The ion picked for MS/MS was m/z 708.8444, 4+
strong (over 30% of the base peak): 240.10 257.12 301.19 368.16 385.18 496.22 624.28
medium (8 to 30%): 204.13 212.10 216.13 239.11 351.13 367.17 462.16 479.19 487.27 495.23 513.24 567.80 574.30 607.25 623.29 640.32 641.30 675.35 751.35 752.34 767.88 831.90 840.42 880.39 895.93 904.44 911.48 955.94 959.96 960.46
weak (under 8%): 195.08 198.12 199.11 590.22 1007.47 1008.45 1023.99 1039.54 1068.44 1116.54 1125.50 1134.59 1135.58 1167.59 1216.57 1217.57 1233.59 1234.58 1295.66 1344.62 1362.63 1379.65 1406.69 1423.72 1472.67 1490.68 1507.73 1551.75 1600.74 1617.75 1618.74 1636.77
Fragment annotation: 204.13 (y(2)); 301.19 (y(3)); 487.27 (y(4)); 574.30 (y(5)); 675.35 (y(6)); 911.48 (y(8)); 1039.54 (y(9)); 1167.59 (y(10)); 1295.66 (y(11)); 1423.72 (y(12)); 1551.75 (y(13)); 840.42 (y(14)(2+)); 904.44 (y(15)(2+)); 257.12 (b(2)); 385.18 (b(3)); 513.24 (b(4)); 641.30 (b(5)); 1406.69 (y(12)-NH3); 767.88 (y(13)-NH3(2+)); 831.90 (y(14)-NH3(2+)); 895.93 (y(15)-NH3(2+)); 959.96 (y(16)-NH3(2+)); 1023.99 (y(17)-NH3(2+)); 239.11 (b(2)-H2O); 240.10 (b(2)-NH3); 367.17 (b(3)-H2O); 368.16 (b(3)-NH3); 495.23 (b(4)-H2O); 496.22 (b(4)-NH3); 623.29 (b(5)-H2O); 624.28 (b(5)-NH3); 751.35 (b(6)-H2O); 752.34 (b(6)-NH3); 880.39 (b(7)-NH3); 1007.47 (b(8)-H2O); 1008.45 (b(8)-NH3); 960.46 (y(16)-NH3(2+) 13C)
Peptide: QQQQQQQQQQQQQQQHVTSWPGK (0.99)
Mods: none
Cleavages seen: 17 of 22
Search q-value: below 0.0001
From protein: Vascular endothelial zinc finger 1 (Vezf1, Q9Z162)
Location: 337-359
Taxon: Mus musculus
Observed mass: 2831.348 Da
Order not shown by the fragments: H16-V17, G22-K23

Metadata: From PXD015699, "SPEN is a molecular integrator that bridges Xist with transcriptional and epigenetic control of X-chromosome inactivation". The sample was prepared from Mus musculus. Proteolytic enzyme: trypsin. Spectra from Q Exactive HF-X, fragmentation method HCD.